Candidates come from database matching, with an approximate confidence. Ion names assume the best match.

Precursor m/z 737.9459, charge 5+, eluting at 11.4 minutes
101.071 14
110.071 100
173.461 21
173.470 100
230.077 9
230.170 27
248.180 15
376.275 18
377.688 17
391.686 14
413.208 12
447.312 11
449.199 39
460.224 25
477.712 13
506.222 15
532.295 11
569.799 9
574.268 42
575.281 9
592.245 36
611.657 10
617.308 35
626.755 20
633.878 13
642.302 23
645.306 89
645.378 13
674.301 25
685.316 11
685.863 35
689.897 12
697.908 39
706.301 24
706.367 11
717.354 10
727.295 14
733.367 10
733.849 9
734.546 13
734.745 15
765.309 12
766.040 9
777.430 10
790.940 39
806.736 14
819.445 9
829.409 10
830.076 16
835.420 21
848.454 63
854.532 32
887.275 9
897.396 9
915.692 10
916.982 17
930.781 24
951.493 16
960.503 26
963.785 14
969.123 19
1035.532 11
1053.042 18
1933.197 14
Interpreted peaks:
* 101.071 = Q immonium
* 110.071 = H immonium
* 230.170 = intact tag
* 376.275 = y1
* 447.312 = y2
* 532.295 = b3
* 569.799 = y8-H2O++
* 617.308 = y14+++
* 645.378 = b4
* 733.367 = y11-H2O++
* 734.546 = precursor-NH3^5
* 734.745 = precursor-NH3^5 iso1
* 777.430 = y5
* 819.445 = b6
Proposed peptide: [TMT6plex]-NSTISSPSTQSNNSSDHNDQAQNHQSQDAK[TMT6plex]
Estimated probability: 0.60
Other contenders: another sequence or form (confidence 0.40)
Neutral mass: 3684.693 Da

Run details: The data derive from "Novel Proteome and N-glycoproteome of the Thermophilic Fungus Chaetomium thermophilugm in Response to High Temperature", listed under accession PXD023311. Source organism: Thermochaetoides thermophila. Sample details: strain: CGMCC 3.17990; material: mycelium; medium: CCM medium; time: 3 days growth; temperature: 30, 50 and 55 °C mixed in one TMT set; fraction: 3. Peptides were produced with trypsin as the protease. MS/MS on Q Exactive Plus, fragmentation by HCD.